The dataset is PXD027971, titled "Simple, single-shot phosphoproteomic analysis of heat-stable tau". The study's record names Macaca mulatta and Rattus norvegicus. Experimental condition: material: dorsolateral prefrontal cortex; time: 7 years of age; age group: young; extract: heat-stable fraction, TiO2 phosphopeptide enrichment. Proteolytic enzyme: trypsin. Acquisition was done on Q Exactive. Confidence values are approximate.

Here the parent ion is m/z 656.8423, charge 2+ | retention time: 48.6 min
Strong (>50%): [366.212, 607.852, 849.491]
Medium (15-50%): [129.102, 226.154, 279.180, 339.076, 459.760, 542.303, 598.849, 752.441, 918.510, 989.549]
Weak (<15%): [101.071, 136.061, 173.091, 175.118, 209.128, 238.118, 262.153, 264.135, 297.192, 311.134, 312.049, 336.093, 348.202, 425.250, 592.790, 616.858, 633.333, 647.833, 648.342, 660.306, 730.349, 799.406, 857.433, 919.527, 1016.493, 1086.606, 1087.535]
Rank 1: KPAS[Phospho]PPLPAAQR
Conf.: 99%
Mods: phosphorylation on S4
Chemical formula: C55H94N17O18P
Calculated mass: 1311.6700 Da
Mass error: +0.0 ppm
Explained intensity: 73%
Bonds covered: 7 of 11
Precursor neutral mass: 1311.670 Da
Fragment annotation:
ion	m/z
y1	175.118
y5	542.303
y7	752.441
y8	849.491
y8 2+	425.250
y9	1016.493
y10	1087.535
y11 2+	592.790
b2	226.154
b3	297.192
y9-H3PO4	918.510
y9-H3PO4 2+	459.760
y10-H3PO4	989.549
y11-H3PO4	1086.606
b2-NH3	209.128
b3-H2O	279.180
b4-H3PO4	366.212
precursor-H3PO4 2+	607.852
precursor-H2O 2+	647.833
int(PAS[Phospho])	336.093
imm. Q	101.071